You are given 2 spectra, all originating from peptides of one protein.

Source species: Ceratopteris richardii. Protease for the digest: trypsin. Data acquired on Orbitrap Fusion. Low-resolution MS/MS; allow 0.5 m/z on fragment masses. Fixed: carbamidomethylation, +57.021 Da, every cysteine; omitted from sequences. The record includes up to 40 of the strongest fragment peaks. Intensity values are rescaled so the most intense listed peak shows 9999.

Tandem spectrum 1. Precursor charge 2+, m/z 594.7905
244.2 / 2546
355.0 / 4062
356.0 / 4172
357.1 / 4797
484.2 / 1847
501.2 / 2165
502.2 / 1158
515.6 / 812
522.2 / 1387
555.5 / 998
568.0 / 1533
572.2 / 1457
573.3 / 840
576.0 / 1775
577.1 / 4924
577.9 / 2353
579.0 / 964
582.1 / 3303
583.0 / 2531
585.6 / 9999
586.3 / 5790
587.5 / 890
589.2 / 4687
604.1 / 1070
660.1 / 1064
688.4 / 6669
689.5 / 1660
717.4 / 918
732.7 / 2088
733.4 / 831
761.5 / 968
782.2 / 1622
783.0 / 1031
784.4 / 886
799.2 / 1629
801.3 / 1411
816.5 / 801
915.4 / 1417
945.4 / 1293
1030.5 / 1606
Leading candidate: ASDNLVSEEPK
Estimated confidence: 99%
Fragment matches: 244.2 y2, 484.2 b5-17 or y4-18, 501.2 b5, 585.6 parent-18^2+, 589.2 y5, 688.4 y6, 689.5 y6 13C, 784.4 y7-17, 801.3 y7, 816.5 b8, 915.4 y8, 945.4 b9, 1030.5 y9

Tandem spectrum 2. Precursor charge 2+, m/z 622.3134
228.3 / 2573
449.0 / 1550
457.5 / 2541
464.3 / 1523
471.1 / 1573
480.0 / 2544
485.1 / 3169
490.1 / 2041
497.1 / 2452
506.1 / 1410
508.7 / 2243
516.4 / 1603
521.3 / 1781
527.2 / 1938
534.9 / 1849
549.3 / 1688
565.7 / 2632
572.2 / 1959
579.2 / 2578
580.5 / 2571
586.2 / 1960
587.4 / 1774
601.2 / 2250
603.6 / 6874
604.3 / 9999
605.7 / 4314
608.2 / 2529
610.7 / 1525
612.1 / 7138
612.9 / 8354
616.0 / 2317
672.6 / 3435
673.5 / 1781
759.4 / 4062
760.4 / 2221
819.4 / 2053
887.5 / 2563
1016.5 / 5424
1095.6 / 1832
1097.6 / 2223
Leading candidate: NLEQSPDEIAK
Estimated confidence: 99%
Fragment matches: 228.3 b2, 485.1 b4, 508.7 y9^2+, 572.2 b5, 612.9 parent-18^2+, 672.6 y6, 673.5 y6 13C, 759.4 y7, 760.4 y7 13C, 887.5 y8, 1016.5 y9, 1097.6 b10

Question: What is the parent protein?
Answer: Uncharacterized protein (KP509_37G060700, A0A8T2Q9V6).